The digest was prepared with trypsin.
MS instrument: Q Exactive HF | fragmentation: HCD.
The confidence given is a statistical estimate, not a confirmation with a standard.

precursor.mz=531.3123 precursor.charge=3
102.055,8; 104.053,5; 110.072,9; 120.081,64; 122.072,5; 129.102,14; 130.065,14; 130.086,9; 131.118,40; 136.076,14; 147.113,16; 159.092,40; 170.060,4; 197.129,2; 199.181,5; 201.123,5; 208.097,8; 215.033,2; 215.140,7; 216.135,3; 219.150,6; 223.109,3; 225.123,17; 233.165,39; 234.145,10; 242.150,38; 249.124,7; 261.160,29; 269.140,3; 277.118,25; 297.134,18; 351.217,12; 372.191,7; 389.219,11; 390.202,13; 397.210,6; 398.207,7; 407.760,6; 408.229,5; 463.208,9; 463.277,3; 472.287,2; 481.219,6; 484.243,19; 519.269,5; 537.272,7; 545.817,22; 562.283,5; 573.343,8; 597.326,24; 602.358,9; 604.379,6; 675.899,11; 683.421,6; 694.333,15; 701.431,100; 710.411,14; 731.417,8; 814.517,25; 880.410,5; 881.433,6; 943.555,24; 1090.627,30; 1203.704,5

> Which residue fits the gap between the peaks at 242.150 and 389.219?
Measured gap 147.069 versus residue mass 147.068: a match to phenylalanine (F).

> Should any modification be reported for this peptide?
None to report.

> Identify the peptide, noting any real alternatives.
LQFLFELPSRLTK (99%)

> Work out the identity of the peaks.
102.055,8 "immonium E"; 104.053,5 "?"; 110.072,9 "?"; 120.081,64 "immonium F"; 122.072,5 "?"; 129.102,14 "y1-H2O"; 130.065,14 "?"; 130.086,9 "y1-NH3"; 131.118,40 "?"; 136.076,14 "?"; 147.113,16 "y1"; 159.092,40 "?"; 170.060,4 "?"; 197.129,2 "int LT-H2O"; 199.181,5 "?"; 201.123,5 "?"; 208.097,8 "?"; 215.033,2 "?"; 215.140,7 "int LT"; 216.135,3 "?"; 219.150,6 "?"; 223.109,3 "?"; 225.123,17 "b2-NH3"; 233.165,39 "int FL-CO"; 234.145,10 "?"; 242.150,38 "b2"; 249.124,7 "int FE-CO"; 261.160,29 "int FL"; 269.140,3 "?"; 277.118,25 "int FE"; 297.134,18 "?"; 351.217,12 "y6++"; 372.191,7 "b3-NH3"; 389.219,11 "b3"; 390.202,13 "int LFE"; 397.210,6 "?"; 398.207,7 "?"; 407.760,6 "y7++"; 408.229,5 "int FLF"; 463.208,9 "?"; 463.277,3 "y8-H2O++"; 472.287,2 "y8++"; 481.219,6 "?"; 484.243,19 "?"; 519.269,5 "?"; 537.272,7 "int FLFE"; 545.817,22 "y9++"; 562.283,5 "?"; 573.343,8 "?"; 597.326,24 "?"; 602.358,9 "y10++"; 604.379,6 "y5"; 675.899,11 "y11++"; 683.421,6 "y6-H2O"; 694.333,15 "?"; 701.431,100 "y6"; 710.411,14 "?"; 731.417,8 "?"; 814.517,25 "y7"; 880.410,5 "?"; 881.433,6 "?"; 943.555,24 "y8"; 1090.627,30 "y9"; 1203.704,5 "y10"

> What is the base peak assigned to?
Ion: y6. m/z: 701.431. Corresponds to the last 6 residues (PSRLTK), charge 1+.

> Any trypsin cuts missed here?
1, located after R10.

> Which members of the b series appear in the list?
b2 and b3.